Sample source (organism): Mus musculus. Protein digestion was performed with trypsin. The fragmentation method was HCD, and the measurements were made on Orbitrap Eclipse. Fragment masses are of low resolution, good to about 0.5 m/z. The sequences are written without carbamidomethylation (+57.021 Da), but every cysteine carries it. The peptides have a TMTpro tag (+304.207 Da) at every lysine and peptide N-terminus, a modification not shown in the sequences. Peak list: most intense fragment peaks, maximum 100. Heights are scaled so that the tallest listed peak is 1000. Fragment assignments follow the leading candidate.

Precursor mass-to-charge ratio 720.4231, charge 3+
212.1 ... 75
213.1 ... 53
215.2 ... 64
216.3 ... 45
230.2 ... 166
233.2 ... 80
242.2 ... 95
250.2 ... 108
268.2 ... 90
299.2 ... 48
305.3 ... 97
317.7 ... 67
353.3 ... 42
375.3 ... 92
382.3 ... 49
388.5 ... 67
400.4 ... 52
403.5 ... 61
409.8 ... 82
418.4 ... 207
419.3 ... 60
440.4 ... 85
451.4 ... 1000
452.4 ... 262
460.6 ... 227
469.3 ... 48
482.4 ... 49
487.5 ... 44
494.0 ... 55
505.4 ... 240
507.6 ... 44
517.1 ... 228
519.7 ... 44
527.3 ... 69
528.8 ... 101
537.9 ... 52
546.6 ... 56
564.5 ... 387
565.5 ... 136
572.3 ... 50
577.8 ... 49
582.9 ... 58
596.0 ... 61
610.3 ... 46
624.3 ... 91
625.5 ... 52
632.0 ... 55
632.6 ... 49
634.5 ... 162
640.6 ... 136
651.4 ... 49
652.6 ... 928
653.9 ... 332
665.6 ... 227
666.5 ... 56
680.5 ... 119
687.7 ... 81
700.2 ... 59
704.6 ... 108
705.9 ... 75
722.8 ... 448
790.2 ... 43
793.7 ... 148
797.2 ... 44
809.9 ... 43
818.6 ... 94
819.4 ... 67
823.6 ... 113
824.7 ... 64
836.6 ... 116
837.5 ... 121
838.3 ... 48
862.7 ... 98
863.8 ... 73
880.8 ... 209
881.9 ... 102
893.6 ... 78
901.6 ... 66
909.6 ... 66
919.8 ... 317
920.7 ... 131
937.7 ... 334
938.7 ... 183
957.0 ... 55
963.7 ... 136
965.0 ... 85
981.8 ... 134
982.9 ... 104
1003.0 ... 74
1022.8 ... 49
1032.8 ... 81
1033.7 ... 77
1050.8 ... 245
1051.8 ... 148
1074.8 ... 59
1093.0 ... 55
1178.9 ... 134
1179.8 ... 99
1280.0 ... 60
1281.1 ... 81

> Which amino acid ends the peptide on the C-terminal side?
Lysine, written K.

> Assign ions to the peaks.
418.4 b1, 419.3 b1 iso1, 451.4 y1, 452.4 y1 iso1, 487.5 b2-H2O, 505.4 b2, 517.1 b7-H2O++, 564.5 y2, 565.5 y2 iso1, 634.5 b3-H2O, 640.6 b9++, 652.6 b3, 665.6 y3, 666.5 y3 iso1, 704.6 y4-H2O, 722.8 y4, 818.6 b5-H2O, 823.6 y5, 824.7 y5 iso1, 836.6 b5, 862.7 y6-H2O or y14-H2O++, 880.8 y6, 881.9 y6 iso1, 919.8 b6-H2O, 920.7 b6-H2O iso1, 937.7 b6, 938.7 b6 iso1, 981.8 y7, 982.9 y7 iso1, 1050.8 b7, 1051.8 b7 iso1, 1178.9 b8, 1179.8 b8 iso1, 1280.0 b9

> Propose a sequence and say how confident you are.
LSFPSTLQTGTGTLK
Probability correct: 99%

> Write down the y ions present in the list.
y1, y2, y3, y4, y5, y6 and y7.

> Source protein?
Puromycin-sensitive aminopeptidase (Npepps, Q11011), residues 132 to 146.

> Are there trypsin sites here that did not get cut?
None were missed.

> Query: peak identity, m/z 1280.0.
The m/z 1280.0 peak is b9, meaning the first 9 residues (LSFPSTLQT), charge 1+.